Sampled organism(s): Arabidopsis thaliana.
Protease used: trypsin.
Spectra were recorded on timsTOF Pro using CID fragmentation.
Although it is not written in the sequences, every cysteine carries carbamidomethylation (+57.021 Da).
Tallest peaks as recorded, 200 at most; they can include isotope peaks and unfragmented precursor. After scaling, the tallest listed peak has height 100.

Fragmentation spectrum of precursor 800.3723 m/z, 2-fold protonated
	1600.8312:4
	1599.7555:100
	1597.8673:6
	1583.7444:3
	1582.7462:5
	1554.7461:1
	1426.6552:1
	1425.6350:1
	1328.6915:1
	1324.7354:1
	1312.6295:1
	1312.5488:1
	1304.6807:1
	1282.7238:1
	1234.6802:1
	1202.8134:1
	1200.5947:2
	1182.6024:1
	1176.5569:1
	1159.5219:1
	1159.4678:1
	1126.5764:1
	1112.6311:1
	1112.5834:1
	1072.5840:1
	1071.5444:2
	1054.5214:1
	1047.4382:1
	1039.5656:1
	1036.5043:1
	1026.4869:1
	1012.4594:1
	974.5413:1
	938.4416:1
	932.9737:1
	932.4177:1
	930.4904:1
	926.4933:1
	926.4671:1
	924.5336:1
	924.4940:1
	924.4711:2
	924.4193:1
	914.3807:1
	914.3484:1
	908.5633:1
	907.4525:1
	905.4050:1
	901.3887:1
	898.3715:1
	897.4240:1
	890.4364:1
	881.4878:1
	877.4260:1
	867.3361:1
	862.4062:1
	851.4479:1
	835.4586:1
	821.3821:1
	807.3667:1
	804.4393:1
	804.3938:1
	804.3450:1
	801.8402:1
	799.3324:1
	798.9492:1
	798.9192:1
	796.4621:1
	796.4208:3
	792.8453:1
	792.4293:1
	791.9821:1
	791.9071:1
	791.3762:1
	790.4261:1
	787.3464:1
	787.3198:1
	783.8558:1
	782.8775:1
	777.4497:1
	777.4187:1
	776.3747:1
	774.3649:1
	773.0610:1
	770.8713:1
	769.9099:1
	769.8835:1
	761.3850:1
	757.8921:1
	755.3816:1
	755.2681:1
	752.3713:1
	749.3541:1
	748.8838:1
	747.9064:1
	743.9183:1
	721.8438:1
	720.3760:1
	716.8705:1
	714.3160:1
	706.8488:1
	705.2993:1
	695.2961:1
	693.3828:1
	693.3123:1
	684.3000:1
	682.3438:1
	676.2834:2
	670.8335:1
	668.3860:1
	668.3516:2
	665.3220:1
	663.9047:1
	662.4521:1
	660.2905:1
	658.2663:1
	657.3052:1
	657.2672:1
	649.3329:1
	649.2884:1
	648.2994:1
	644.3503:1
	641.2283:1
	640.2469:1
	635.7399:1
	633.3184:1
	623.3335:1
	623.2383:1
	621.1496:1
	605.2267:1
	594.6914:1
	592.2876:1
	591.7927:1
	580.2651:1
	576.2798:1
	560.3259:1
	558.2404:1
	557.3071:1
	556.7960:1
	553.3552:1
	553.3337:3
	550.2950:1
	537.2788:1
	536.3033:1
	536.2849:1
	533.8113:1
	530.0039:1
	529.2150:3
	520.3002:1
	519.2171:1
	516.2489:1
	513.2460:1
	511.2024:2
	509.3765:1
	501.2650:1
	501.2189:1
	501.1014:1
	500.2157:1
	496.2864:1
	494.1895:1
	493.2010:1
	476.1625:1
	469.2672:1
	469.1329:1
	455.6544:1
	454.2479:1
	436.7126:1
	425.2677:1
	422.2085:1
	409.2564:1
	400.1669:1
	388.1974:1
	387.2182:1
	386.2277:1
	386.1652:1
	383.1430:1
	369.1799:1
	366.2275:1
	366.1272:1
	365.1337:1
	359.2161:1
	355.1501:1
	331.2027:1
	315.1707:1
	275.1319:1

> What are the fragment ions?
parent = 1599.7555, y6 = 796.4208, y4 = 553.3337, b4 = 529.2150, y8 = 1071.5444, b5 = 676.2834, y9 = 1200.5947, y7 = 924.4711, b4-H2O = 511.2024, y5 = 668.3516, y10 = 1328.6915, y3 = 425.2677, b8 = 1047.4382, parent-H2O++ = 791.3762, y8-NH3 = 1054.5214, b3 = 400.1669, a4 = 501.2189, b6-NH3 = 787.3198, b6 = 804.3450, b7-H2O = 914.3807, y9-H2O = 1182.6024, b10 = 1312.5488, b7 = 932.4177, b3-NH3 = 383.1430, y11++ = 720.3760, y8++ = 536.2849, y9-H2O++ = 591.7927, y4-NH3 = 536.3033, b11 = 1425.6350, y7-NH3 = 907.4525

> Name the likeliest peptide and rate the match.
CQ[Ammonia-loss]KEFQQDQHLR [0.90]

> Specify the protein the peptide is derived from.
2S seed storage protein 4 (AT2S4, P15460), residues 45 to 56.